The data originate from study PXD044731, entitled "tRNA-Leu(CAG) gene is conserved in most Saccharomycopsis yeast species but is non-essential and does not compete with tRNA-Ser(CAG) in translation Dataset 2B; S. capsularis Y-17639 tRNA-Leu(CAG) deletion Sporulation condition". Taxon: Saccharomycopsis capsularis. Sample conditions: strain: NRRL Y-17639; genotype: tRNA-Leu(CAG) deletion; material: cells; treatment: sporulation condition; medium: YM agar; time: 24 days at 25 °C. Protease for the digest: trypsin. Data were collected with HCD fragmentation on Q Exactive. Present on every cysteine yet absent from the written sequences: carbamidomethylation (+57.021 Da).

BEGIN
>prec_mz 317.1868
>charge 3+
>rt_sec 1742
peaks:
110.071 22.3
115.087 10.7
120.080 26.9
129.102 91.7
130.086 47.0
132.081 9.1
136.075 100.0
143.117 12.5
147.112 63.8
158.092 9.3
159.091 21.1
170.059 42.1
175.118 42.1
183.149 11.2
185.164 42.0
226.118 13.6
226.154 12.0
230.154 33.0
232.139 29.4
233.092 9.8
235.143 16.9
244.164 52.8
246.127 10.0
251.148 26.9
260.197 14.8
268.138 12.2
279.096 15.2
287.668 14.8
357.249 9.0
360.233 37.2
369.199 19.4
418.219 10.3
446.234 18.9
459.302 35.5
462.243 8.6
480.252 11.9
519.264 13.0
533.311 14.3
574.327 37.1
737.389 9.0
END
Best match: LVYDVKGR - 0.99
Modifications: none
Molecular formula: C43H72N12O12
Monoisotopic mass: 948.5393 Da
Precursor mass error: -0.7 ppm
Share of listed intensity explained: 39%
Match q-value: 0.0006
Protein: 40S ribosomal protein S4 (DASC09_021130, A0AAV5QIW6)
Order taken from the database: L1-V2
Peak annotations: imm(Y) (136.075) | y1-17 (158.092) | y1 (175.118) | a2 (185.164) | y4^2 (230.154) | y2 (232.139) | y5^2 (287.668) | y3 (360.233) | y6^2 (369.199) | y4 (459.302) | y5 (574.327) | y6 (737.389)